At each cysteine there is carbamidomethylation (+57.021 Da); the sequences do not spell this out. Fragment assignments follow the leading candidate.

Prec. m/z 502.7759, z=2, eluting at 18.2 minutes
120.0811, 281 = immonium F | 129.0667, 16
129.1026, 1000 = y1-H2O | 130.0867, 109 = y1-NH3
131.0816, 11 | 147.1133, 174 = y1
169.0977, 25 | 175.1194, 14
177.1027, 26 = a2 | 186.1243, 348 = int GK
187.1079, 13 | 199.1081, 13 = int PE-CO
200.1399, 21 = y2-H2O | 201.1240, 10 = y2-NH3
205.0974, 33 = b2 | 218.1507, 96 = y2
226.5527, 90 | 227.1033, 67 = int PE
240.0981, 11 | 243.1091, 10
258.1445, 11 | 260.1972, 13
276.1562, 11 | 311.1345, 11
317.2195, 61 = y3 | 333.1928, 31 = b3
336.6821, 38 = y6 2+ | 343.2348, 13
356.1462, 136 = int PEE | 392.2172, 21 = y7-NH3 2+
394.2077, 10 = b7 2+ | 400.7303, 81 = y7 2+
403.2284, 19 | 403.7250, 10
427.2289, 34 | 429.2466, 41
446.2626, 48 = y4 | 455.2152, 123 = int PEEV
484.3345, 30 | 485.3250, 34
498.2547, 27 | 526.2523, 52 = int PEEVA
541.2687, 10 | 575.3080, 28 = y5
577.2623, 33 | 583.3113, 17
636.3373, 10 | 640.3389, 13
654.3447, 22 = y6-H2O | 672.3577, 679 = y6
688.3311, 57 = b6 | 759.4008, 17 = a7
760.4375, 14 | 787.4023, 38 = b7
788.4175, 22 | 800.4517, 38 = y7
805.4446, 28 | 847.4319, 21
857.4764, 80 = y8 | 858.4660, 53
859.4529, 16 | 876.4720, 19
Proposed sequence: FGKPEEVAK 99%
Calculated monoisotopic mass: 1003.5338 Da
Error: +3.4 ppm
Intensity explained: 84%
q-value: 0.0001
Source protein: Ketoreductase domain-containing protein (Ferpe_0886, H9UBV5)
Position in protein: 205-213
Protein's organism: Fervidobacterium pennivorans
Residues whose order the peaks leave open: none

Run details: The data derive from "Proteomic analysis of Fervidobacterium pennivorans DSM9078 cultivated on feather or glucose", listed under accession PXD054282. Species sampled: Fervidobacterium pennivorans DSM 9078. Recorded for this sample: strain: DSM 9078; genome: CP003260. Proteins were subjected to digestion with trypsin. The data come from Orbitrap Exploris 480.